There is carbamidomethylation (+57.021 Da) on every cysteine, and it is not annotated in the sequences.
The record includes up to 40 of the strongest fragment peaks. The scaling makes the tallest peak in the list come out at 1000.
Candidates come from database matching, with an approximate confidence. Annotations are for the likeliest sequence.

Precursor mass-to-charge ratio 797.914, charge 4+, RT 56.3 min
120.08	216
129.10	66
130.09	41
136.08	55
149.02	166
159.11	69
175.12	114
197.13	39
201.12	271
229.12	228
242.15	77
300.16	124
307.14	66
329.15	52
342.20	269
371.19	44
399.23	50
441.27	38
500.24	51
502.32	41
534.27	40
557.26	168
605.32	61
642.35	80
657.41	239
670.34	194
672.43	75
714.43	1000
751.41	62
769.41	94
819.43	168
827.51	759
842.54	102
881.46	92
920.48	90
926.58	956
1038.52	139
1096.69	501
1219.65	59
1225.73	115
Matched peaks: F immonium (120.08) | y7 (819.43) | y8 (920.48) | y1-H2O (129.10) | y1-NH3 (130.09) | y3++ (197.13)
Best match: ALFEDIQAVIAEQLNVDTAQVTPEAEFVK
How sure: low
Other contenders: n/a

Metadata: Conditions of this sample: organism: Helicobacter pylori. Cleaved with trypsin.